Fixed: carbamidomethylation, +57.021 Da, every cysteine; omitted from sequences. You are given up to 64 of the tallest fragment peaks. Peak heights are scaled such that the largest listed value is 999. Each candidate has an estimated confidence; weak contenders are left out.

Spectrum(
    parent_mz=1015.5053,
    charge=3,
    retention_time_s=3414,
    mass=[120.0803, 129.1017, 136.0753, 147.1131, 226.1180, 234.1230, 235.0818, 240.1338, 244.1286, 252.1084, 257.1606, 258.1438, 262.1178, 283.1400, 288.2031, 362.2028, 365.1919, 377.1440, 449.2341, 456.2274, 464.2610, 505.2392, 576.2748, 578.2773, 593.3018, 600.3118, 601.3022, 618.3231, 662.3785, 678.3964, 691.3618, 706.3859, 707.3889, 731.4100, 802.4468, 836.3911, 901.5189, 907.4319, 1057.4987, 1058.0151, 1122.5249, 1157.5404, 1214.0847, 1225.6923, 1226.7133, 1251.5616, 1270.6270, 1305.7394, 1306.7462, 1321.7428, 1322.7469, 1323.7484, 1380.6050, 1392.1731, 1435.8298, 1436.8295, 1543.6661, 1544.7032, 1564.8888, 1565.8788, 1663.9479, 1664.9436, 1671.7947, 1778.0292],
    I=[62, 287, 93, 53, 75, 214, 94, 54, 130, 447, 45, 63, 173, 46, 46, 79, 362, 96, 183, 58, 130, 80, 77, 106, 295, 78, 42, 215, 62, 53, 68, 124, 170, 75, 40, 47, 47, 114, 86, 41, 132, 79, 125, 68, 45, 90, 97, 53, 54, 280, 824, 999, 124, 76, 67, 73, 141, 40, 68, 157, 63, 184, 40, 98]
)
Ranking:
1. NFDKILAEWKQKYEESQSELESSQK [0.99]
Modifications: none | Formula: C134H206N34O47 | Mass error: +5.5 ppm | Intensity explained: 37% | Bond coverage: 18 of 24 | Observed mass: 3043.494 Da | Order taken from the database: N1-F2, W9-Q11, S16-Q17, S18-E19, S23-Q24
Identified fragments: y1 147.1131 | y3 362.2028 | y4 449.2341 | y5 578.2773 | y6 691.3618 | y8 907.4319 | y10 1122.5249 | y11 1251.5616 | y12 1380.6050 | y13 1543.6661 | y14²⁺ 836.3911 | y17²⁺ 1057.4987 | y19²⁺ 1157.5404 | y20²⁺ 1214.0847 | y21²⁺ 1270.6270 | y23²⁺ 1392.1731 | b2 262.1178 | b3 377.1440 | b4 505.2392 | b5 618.3231 | b6 731.4100 | b7 802.4468 | y1-H2O 129.1017 | y2-H2O 257.1606 | y2-NH3 258.1438 | b5-H2O 600.3118 | b5-NH3 601.3022 | a2 234.1230 | imm. F 120.0803 | imm. Y 136.0753

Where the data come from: The sample originates from Homo sapiens. The sample: clinical group: histologically normal; time: fetal; material: heart; extract: basic reversed-phase peptide fractionation; method: basic reversed-phase fractionation, LTQ Orbitrap Elite; fraction: 23. Proteolytic enzyme: trypsin. Fragmentation mode: HCD.